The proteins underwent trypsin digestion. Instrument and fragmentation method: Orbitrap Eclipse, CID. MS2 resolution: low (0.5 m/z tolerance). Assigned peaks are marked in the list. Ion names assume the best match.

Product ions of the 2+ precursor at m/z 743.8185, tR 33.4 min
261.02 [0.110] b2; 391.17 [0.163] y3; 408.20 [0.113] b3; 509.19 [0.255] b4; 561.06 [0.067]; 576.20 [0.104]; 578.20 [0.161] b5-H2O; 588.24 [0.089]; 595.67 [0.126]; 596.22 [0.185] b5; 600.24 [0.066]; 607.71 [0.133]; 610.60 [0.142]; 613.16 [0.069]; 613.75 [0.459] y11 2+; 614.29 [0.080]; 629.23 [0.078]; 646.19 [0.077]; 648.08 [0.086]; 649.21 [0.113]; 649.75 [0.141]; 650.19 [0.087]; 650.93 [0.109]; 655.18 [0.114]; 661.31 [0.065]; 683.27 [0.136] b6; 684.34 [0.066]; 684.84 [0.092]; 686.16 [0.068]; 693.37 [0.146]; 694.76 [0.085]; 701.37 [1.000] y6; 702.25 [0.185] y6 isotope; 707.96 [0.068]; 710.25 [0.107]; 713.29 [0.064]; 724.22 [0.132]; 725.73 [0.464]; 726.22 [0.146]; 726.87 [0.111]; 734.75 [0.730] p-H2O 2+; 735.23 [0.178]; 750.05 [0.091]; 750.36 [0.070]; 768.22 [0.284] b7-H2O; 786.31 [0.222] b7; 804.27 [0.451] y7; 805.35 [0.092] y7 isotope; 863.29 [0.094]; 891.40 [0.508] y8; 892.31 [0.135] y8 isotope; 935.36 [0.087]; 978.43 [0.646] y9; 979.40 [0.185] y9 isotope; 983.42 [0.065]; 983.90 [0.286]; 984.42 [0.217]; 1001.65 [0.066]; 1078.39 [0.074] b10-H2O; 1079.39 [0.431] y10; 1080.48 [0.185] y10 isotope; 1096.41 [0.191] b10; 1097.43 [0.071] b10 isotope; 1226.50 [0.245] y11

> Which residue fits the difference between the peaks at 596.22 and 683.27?
Measured gap 87.05 versus residue mass 87.03: a match to serine (S).

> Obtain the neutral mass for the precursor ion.
With 1.00728 as the proton mass, (m/z − 1.00728) × 2 = 1485.622 Da.

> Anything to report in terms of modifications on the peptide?
Modifications to report: none.

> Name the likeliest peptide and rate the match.
MEFTSSCPNVSER
P(correct): 0.99
Lower-ranked matches: nothing close

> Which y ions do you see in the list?
y3, y6, y7, y8, y9, y10 and y11.

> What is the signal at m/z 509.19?
The peak at m/z 509.19 is the ion b4, which here means the first 4 residues (MEFT), charge 1+.